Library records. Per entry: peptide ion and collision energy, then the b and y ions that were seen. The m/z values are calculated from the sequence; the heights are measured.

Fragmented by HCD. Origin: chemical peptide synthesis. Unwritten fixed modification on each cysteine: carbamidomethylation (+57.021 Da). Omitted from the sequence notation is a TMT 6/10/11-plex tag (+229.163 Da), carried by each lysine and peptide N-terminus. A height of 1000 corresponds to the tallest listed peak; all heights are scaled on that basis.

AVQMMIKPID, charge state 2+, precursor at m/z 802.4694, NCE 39
247.1288; 20 y2
301.2073; 570 b1
344.1816; 90 y3
400.2757; 400 b2
528.3343; 430 b3
630.8823; 1000 b7^2+
659.3748; 390 b4
679.4086; 60 b8^2+
701.4395; 300 y4
735.9507; 190 b9^2+
790.4153; 500 b5
814.5236; 90 y5
903.4993; 320 b6
945.5640; 110 y6
1076.6045; 100 y7
1204.6631; 50 y8
1260.7572; 20 b7
1303.7316; 50 y9

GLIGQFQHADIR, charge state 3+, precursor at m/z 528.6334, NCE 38
175.1190; 150 y1
287.1917; 50 b1
288.2030; 1000 y2
306.1666; 110 y5^2+
400.2757; 300 b2
403.2299; 60 y3
443.7301; 10 y7^2+
474.2671; 130 y4
513.3598; 290 b3
555.8165; 30 b8^2+
570.3813; 240 b4
591.3351; 10 b9^2+
611.3260; 270 y5
648.8485; 110 b10^2+
649.3542; 70 y11^2+
698.4398; 390 b5
739.3846; 80 y6
845.5082; 90 b6
886.4530; 50 y7
973.5668; 70 b7
1071.5330; 20 y9

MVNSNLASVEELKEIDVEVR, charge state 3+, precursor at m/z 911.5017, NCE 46
175.1190; 830 y1
274.1874; 1000 y2
361.2107; 960 b1
403.2299; 80 y3
460.2791; 440 b2
502.2984; 780 y4
574.3220; 370 b3
617.3253; 80 y5
661.3541; 270 b4
665.4006; 20 y9^2+
730.4094; 170 y6
775.3970; 700 b5
859.4520; 100 y7
887.4934; 30 y13^2+
888.4811; 180 b6
959.5182; 120 b7
1046.5502; 100 b8
1216.7098; 30 y8
1274.6613; 30 b10

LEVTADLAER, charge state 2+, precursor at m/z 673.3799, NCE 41
175.1190; 890 y1
304.1616; 70 y2
343.2543; 270 b1
375.1987; 60 y3
472.2969; 510 b2
488.2827; 1000 y4
571.3653; 350 b3
672.4130; 170 b4
674.3468; 60 y6
743.4501; 110 b5
775.3945; 80 y7
858.4770; 840 b6
874.4629; 170 y8
971.5611; 100 b7
1003.5055; 110 y9

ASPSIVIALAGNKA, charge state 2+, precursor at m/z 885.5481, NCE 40
301.2073; 980 b1
388.2393; 1000 b2
447.3128; 290 y2
561.3558; 190 y3
572.3242; 620 b4
618.3773; 600 y4
685.4082; 770 b5
689.4144; 610 y5
784.4766; 910 b6
802.4984; 310 y6
841.0243; 40 b13^2+
873.5355; 500 y7
897.5607; 450 b7
968.5978; 460 b8
986.6196; 260 y8
1081.6819; 180 b9
1085.6880; 220 y9
1152.7190; 70 b10
1382.8568; 80 y12
1469.8889; 50 y13